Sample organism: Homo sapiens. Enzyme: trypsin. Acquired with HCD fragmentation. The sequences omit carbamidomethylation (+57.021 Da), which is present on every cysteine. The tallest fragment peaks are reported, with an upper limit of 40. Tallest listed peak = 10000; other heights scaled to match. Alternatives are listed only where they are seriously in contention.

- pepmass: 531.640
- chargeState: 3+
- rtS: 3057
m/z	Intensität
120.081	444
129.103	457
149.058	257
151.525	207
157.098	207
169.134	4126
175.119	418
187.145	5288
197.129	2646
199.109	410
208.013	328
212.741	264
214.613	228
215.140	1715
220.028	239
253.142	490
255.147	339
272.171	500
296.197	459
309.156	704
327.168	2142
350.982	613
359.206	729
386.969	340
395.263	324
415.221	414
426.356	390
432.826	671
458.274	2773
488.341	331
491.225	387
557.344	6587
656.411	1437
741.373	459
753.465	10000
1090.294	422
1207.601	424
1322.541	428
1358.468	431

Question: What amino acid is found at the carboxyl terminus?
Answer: Residue: arginine (R).

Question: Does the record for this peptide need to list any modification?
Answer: Modified: yes (deamidation on Q3).

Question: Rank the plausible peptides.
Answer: TIQ[Deamidated]APTQVPVVVSPR 0.95

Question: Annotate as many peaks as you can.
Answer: y1 at 175.119; y2 at 272.171; y3 at 359.206; y4 at 458.274; y5 at 557.344; y6 at 656.411; y7 at 753.465; b2 at 215.140; b4 at 415.221; b7 at 741.373; y2-NH3 at 255.147; b2-H2O at 197.129; a2 at 187.145; internal PT at 199.109; internal VPV at 296.197; internal PTQ-H2O at 309.156; internal PTQ at 327.168

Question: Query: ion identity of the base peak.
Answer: m/z 753.465 is due to y7, that is, the last 7 residues (PVVVSPR), charge 1+.

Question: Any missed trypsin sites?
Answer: None.